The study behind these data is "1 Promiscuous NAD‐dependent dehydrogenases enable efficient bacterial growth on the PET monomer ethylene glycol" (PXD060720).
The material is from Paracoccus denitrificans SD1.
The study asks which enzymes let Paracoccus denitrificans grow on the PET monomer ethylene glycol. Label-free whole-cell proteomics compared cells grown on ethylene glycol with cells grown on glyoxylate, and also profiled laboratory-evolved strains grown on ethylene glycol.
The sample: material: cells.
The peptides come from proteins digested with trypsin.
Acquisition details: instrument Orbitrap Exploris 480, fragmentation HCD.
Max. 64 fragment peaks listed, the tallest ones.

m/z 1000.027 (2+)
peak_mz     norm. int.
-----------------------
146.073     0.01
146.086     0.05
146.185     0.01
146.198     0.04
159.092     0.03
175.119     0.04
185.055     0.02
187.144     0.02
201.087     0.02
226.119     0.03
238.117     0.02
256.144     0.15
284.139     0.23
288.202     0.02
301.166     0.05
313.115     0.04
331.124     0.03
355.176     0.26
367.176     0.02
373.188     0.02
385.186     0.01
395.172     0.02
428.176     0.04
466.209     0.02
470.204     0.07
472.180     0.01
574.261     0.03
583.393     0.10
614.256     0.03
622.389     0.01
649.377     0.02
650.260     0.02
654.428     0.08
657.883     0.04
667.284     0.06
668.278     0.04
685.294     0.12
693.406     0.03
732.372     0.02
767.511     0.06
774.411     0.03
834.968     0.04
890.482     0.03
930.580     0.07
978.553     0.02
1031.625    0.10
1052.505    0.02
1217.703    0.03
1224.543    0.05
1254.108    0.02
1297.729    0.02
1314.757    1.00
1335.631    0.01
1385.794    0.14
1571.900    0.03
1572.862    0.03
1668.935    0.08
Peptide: DSQPWAPWTYLAPVVIR
Certainty: high, 99%
Close rivals: nothing close
Molecular formula: C96H139N23O24 | Calculated monoisotopic mass: 1998.0363 Da | Matched intensity: 81% | Bonds covered: 12 of 16 | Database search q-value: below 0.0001
Assigned peaks: 1314.757 -> y11; 355.176 -> internal PWA; 284.139 -> internal PW; 256.144 -> internal PW-CO; 1385.794 -> y12; 685.294 -> b6; 583.393 -> y5; 1031.625 -> y9; 654.428 -> y6; 1668.935 -> y14; 930.580 -> y8; 767.511 -> y7; 667.284 -> b6-H2O; 313.115 -> b3-H2O; 834.968 -> y14^2; 657.883 -> y11^2; 175.119 -> y1; 428.176 -> b4; 331.124 -> b3; 1217.703 -> y10; 693.406 -> y12^2; 226.119 -> internal QP; 614.256 -> b5; 159.092 -> imm W; 890.482 -> y15-NH3^2; 288.202 -> y2; 367.176 -> internal PWT-H2O; 732.372 -> internal PWTYLA; 1297.729 -> y11-NH3; 185.055 -> b2-H2O; 385.186 -> internal PWT